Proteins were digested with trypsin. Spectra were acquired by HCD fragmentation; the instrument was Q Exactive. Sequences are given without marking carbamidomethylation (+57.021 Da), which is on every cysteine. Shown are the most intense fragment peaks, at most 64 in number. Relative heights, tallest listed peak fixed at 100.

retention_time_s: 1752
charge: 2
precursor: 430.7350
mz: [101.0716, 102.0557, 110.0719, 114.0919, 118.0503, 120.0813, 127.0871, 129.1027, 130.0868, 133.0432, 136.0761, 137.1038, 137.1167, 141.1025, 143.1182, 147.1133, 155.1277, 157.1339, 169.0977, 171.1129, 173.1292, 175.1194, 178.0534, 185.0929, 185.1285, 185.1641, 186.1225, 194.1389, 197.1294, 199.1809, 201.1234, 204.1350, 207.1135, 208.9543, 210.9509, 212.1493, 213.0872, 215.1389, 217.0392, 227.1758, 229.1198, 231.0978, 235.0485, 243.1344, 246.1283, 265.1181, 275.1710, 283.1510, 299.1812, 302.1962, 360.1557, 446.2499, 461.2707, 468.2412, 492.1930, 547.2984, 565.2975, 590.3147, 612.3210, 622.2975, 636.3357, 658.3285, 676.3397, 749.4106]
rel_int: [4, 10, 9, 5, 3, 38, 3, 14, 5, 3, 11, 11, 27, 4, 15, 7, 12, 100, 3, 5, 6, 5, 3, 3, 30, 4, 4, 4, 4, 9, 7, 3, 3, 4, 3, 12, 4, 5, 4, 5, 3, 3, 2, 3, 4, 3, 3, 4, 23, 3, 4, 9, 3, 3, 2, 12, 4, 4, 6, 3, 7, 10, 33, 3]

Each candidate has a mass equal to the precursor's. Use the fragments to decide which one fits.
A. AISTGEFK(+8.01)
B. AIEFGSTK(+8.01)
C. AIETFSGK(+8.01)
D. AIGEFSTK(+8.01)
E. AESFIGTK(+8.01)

Which one? C, AIETFSGK(+8.01). Looking at matched b and y ions, we get 4 for A, 4 for B, 7 for C, 3 for D and 1 for E.

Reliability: near certain, 99%
Matched peaks:
E immonium: 102.0557
F immonium: 120.0813
y1-H2O: 137.1167
y1: 155.1277
a2: 157.1339
b2: 185.1285
y2-H2O: 194.1389
y2: 212.1493
ET-H2O internal: 213.0872
IE-CO internal: 215.1389
ET internal: 231.0978
IE internal: 243.1344
y3: 299.1812
y4: 446.2499
y5: 547.2984
y6-H2O: 658.3285
y6: 676.3397